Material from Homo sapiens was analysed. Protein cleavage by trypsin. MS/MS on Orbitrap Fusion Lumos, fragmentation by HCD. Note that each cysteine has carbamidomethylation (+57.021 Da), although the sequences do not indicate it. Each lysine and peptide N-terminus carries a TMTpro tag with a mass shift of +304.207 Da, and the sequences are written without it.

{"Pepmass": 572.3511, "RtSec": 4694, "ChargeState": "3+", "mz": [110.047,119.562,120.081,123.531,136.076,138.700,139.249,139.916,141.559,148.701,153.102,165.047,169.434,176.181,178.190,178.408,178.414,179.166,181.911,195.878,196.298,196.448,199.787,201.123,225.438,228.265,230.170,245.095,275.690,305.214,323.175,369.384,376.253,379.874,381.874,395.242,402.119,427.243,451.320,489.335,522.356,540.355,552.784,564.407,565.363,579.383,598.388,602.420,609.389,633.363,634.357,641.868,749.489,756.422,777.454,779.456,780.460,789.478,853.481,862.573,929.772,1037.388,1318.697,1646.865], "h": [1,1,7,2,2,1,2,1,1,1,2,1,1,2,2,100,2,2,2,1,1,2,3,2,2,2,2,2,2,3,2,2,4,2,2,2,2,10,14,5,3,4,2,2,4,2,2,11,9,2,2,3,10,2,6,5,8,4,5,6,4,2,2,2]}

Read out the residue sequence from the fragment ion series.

Precursor at m/z 572.3511 and 3+, hence neutral mass 1714.031 Da.

From a start of water plus a proton (19.018), the y ions read from the C-terminal end:
y1 451.320: +432.302 = K(+304.21)
y2 522.356: +71.036 = A
y3 609.389: +87.033 = S
y4 756.422: +147.033 = M(+15.99)
y5 853.481: +97.059 = P
Last y -> MH+ (whole peptide): 861.56 = a stretch of undetermined residues

b ladder as read from the N-terminus, with a proton (1.007) as the base:
b1 376.253: +375.246 = A with the terminal +304.21
b2 489.335: +113.082 = L/I
b3 602.420: +113.085 = L/I
b4 749.489: +147.069 = F
b5 862.573: +113.084 = L/I

The match is the peptide AILFLPM(+15.99)SAK. Its calculated mass is 1714.035 Da. The mass differences alone cannot distinguish L from I.

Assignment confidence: very high
Peaks accounted for: 451.320 is y1, 602.420 is b3, 749.489 is b4, 427.243 is y5++, 609.389 is y3, 120.081 is Imm-F, 862.573 is b5, 853.481 is y5, 489.335 is b2, 789.478 is y5-CH4SO, 376.253 is b1, 522.356 is y2, 305.214 is intact tag, 395.242 is y5-CH4SO++, 756.422 is y4